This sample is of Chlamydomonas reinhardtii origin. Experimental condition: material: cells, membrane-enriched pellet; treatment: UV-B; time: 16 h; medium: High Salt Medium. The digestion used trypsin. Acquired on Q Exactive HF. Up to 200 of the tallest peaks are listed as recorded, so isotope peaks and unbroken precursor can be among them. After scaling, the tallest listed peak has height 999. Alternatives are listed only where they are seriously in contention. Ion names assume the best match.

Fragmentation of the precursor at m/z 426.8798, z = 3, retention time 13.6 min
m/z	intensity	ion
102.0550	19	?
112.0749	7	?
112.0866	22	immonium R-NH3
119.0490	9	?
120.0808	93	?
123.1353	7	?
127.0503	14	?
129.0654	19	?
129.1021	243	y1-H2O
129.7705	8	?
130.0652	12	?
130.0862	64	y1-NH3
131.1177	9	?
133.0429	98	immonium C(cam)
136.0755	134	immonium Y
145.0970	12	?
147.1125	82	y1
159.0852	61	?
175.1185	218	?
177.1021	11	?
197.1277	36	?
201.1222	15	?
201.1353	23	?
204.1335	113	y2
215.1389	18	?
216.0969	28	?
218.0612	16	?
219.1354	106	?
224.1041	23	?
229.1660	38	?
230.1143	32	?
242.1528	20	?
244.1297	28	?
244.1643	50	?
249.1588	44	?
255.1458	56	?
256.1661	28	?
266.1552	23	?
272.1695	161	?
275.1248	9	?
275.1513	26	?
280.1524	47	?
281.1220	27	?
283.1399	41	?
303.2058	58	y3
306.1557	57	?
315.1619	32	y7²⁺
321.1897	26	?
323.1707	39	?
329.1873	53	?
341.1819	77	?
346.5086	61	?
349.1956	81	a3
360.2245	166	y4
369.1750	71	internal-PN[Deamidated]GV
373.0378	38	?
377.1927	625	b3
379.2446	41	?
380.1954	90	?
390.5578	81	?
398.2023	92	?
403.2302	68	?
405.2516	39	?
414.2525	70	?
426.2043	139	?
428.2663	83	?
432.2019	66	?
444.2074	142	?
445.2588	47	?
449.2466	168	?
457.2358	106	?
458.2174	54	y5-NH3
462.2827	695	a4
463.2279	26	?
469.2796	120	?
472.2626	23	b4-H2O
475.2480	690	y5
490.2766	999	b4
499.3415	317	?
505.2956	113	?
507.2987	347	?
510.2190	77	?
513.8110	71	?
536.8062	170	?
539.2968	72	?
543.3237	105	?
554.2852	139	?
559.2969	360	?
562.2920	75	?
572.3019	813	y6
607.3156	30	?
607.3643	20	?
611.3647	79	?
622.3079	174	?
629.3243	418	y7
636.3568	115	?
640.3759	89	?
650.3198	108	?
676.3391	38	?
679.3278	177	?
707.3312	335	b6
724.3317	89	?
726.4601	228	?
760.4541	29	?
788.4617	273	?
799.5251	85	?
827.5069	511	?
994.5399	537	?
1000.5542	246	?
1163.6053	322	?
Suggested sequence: RYGLC[Carbamidomethyl]GPN[Deamidated]GVGK [near certain, 99%]
Modifications: carbamidomethylation on C5 and deamidation on N8
Calculated mass: 1277.6187 Da
Explained intensity: 42%
Cleavages seen: 9 of 11
Organism: Chlamydomonas reinhardtii
Neutral mass: 1277.618 Da